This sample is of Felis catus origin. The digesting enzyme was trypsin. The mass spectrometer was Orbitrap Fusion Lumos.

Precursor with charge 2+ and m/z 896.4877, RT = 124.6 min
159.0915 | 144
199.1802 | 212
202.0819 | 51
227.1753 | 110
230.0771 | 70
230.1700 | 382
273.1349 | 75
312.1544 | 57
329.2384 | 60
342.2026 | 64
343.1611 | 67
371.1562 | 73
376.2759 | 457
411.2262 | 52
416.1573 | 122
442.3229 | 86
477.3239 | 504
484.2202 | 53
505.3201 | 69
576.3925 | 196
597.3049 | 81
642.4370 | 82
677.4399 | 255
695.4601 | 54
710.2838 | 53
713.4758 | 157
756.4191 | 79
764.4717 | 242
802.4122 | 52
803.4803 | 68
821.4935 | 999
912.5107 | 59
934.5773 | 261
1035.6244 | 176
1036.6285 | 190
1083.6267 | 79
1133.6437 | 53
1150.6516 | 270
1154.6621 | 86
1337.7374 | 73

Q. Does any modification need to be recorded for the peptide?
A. Yes, the peptide bears a TMT 6/10/11-plex tag on K14.

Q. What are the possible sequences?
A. LLDNWDTLGSTVTK[+229.1629]
Confidence: high

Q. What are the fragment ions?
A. {"y6": 821.4935, "y2": 477.3239, "y1": 376.2759, "cleaved tag": 230.1700, "y9": 1150.6516, "y7": 934.5773, "y4": 677.4399, "y5": 764.4717, "a2": 199.1802, "y3": 576.3925, "y8 isotope": 1036.6285, "y8": 1035.6244, "Imm-W": 159.0915, "int DNW": 416.1573, "b2": 227.1753, "int DN": 230.0771, "y6-H2O": 803.4803, "int LDN": 343.1611, "b3": 342.2026, "int DN-CO": 202.0819}

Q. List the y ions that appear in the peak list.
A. y1, y2, y3, y4, y5, y6, y7, y8 and y9.

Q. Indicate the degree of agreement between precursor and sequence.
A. Computed m/z 896.4881, giving -0.5 ppm error.